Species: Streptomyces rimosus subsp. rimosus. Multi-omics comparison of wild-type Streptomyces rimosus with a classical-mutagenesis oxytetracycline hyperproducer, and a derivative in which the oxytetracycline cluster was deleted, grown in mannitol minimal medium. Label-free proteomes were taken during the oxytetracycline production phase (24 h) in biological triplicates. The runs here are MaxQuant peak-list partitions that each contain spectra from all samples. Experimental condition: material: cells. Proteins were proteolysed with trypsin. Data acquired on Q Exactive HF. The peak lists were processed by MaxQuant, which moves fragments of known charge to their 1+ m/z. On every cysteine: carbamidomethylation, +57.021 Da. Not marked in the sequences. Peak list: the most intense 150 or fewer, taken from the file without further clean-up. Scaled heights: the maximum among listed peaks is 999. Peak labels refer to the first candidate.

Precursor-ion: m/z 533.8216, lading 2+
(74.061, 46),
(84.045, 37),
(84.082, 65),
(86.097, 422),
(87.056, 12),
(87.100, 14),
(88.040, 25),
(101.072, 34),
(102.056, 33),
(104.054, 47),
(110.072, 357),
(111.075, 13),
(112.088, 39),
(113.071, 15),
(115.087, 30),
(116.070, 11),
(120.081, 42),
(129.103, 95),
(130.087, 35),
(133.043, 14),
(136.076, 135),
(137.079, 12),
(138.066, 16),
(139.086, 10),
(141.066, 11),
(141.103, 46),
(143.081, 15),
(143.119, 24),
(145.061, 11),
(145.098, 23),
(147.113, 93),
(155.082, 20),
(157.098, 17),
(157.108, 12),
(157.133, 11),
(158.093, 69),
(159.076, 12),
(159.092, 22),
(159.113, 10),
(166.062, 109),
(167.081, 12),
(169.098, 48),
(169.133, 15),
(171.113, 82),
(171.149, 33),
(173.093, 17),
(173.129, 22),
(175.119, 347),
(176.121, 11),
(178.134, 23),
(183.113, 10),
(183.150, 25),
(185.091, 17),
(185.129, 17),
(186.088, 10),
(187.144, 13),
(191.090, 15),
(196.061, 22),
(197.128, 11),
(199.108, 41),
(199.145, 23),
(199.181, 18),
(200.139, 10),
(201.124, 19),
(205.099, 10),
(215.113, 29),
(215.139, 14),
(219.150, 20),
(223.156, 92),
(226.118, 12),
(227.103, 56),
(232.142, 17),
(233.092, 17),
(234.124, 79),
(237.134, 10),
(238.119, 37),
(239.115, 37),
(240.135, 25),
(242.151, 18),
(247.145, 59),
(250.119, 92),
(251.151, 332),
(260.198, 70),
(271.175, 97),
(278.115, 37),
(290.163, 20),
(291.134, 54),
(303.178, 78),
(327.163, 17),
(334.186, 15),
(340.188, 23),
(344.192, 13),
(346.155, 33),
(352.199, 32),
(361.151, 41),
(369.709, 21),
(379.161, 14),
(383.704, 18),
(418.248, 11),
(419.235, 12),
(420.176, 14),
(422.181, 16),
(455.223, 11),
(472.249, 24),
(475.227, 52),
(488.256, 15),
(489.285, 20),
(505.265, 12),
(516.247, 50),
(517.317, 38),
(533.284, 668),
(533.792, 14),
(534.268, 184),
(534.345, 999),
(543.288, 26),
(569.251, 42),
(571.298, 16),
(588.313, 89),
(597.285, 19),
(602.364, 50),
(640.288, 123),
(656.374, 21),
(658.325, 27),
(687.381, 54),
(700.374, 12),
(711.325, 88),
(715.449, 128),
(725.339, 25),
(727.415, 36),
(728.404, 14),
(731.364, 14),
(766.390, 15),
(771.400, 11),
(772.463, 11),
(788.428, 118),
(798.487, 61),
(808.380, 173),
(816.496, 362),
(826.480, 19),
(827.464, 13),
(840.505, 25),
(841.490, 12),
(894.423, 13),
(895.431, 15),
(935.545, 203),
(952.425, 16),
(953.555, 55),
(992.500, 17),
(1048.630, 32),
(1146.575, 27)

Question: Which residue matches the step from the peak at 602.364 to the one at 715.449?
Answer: With a residue mass of 113.084, leucine or isoleucine (L/I) matches the gap of 113.085.

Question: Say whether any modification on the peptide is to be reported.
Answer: No modifications to list.

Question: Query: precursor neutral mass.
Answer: 1065.629 Da, from (m/z − 1.00728) × 2.

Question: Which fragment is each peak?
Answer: 175.119 y1, 602.364 y5, 715.449 y6, 816.496 y7, 953.555 y8, 251.151 b2, 352.199 b3, 157.108 y1-H2O, 158.093 y1-NH3, 344.192 y3-NH3, 472.249 y4-NH3, 798.487 y7-H2O, 935.545 y8-H2O, 334.186 b3-H2O, 223.156 a2, 187.144 internal TL-CO, 197.128 internal TL-H2O, 215.139 internal TL, 239.115 internal HT, 242.151 internal LQ, 74.061 immonium T, 84.045 immonium Q-NH3, 86.097 immonium L/I, 101.072 immonium Q, 110.072 immonium H, 112.088 immonium R-NH3, 87.100 immonium L/I isotope, 111.075 immonium H isotope, 176.121 y1 isotope

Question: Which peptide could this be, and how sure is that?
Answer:
1. LHTLLQSVR - 0.99

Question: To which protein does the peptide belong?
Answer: Uncharacterized protein (SRIMR7_12680, A0ABY3YYD3), residues 13 to 21.